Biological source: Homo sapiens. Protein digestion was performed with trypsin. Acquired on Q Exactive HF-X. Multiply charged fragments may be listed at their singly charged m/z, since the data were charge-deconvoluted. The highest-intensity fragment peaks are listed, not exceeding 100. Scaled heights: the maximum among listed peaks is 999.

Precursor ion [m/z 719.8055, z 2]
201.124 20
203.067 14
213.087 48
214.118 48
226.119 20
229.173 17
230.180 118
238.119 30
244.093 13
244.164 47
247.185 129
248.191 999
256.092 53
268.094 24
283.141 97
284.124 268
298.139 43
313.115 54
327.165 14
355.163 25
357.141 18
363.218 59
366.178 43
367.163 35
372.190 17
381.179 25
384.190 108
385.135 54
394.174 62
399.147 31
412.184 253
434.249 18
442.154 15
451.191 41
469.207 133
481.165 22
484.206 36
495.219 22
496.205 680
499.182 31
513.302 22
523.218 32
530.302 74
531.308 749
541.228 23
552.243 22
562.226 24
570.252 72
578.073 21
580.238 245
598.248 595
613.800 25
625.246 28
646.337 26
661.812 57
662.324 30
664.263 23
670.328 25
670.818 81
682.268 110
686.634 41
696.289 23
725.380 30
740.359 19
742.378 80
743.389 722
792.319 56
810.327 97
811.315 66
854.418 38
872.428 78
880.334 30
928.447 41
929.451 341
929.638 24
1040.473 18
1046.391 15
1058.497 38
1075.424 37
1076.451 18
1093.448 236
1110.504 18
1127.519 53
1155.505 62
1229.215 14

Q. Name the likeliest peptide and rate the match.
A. GGVS(+79.97)EGEPDPADPK(+4.03) (0.99)

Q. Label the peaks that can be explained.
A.
mz,ion
213.09,PD internal
214.12,b3
230.18,y2-18
248.19,y2
283.14,b4-98
284.12,GEP internal
363.22,y3
381.18,PDPA internal
412.18,b5-98
434.25,y4
469.21,b6-98
496.21,PDPAD internal
513.30,y5-18
531.31,y5
598.25,b7-98
613.80,y12-98^2
646.34,y6
670.82,precursor-98^2
725.38,y7-18
743.39,y7
810.33,b9-98
854.42,y8-18
872.43,y8
929.45,y9
1040.47,y10-18
1058.50,y10
1093.45,b12-98
1127.52,y11-98

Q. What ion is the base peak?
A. m/z: 248.191 | Ion: y2 | Description: the last 2 residues (PK), charge 1+

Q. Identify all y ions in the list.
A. y2, y3, y4, y5, y6, y7, y8, y9 and y10.

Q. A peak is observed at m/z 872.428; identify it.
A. m/z 872.428, ion y8, the last 8 residues (EPDPADPK), charge 1+.

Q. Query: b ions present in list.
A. b3.